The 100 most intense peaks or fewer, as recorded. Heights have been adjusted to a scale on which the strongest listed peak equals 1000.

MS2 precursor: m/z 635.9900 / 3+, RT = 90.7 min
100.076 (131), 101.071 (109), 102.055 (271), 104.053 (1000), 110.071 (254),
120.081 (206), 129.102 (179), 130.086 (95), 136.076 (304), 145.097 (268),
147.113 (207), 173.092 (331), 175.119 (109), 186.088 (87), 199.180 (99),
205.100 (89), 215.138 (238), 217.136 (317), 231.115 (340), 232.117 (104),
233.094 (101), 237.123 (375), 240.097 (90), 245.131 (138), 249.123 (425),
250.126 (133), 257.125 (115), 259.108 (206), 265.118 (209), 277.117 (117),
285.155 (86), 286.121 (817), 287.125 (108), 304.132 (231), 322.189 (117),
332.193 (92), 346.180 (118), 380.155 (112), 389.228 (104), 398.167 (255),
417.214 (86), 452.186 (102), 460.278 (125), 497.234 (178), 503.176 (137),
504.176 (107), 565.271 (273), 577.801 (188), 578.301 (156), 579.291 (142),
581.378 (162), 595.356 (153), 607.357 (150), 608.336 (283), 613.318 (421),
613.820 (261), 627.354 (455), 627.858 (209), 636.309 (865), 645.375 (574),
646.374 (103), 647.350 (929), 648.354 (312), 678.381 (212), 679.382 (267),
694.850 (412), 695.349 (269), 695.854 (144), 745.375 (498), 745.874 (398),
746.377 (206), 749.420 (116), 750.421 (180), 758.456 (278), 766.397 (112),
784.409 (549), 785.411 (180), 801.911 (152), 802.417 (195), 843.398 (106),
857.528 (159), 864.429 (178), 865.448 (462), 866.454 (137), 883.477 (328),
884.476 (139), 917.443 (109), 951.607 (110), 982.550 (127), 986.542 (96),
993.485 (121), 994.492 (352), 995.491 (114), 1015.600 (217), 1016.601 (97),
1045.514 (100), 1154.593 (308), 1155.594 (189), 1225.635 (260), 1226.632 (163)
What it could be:
  ATMLTYAGDVVHPAFGGAK - 99%
Mods: none
Elemental formula: C86H132N22O25S
Precursor error: +1.4 ppm
Matched intensity: 55%
Precursor neutral mass: 1904.948 Da
Fragment ions: y_1 +K (147.113), y_4 +GGA (332.193), y_7 +PAF (647.350), y_8 +H (784.409), y_9 +V (883.477), y_10 +V (982.550), y_12 +GD (1154.593), y_12++ (577.801), y_13 +A (1225.635), y_13++ (613.318), y_14++ +Y (694.850), y_15++ +T (745.375), y_16++ +L (801.911), b_2 +AT (173.092), b_3 +M (304.132), b_4 +L (417.214), y_1-H2O (129.102), y_1-NH3 (130.086), b_3-H2O (286.121), a_2 (145.097), int GGA (186.088), int TM-CO (205.100), int LT (215.138), int ML-CO (217.136), int TM (233.094), int TY-CO (237.123), int ML (245.131), int TY (265.118), int TML (346.180), M immonium (104.053), H immonium (110.071), F immonium (120.081), Y immonium (136.076), b_3-H2O isotope (287.125), y_12++ isotope (578.301), y_13++ isotope (613.820), y_7 isotope (648.354), y_14++ isotope (695.349), y_14++ 2nd isotope (695.854), y_15++ isotope (745.874), y_15++ 2nd isotope (746.377), y_8 isotope (785.411), y_16++ isotope (802.417), y_9 isotope (884.476), y_12 isotope (1155.594), y_13 isotope (1226.632)
Probably co-isolated: QQSAVIPLLM(ox)R, charge 2, m/z 636.36; its peaks: y_1 (175.119), b_2 (257.125), y_5 (645.375), y_6 (758.456), y_7 (857.528), y_9 (1015.600)

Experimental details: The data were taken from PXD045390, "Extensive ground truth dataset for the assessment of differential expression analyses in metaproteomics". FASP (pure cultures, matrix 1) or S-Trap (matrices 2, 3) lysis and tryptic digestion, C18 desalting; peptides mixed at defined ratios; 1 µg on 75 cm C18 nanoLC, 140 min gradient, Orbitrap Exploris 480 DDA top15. Protease: trypsin. MS instrument: Orbitrap Exploris 480 | fragmentation: HCD.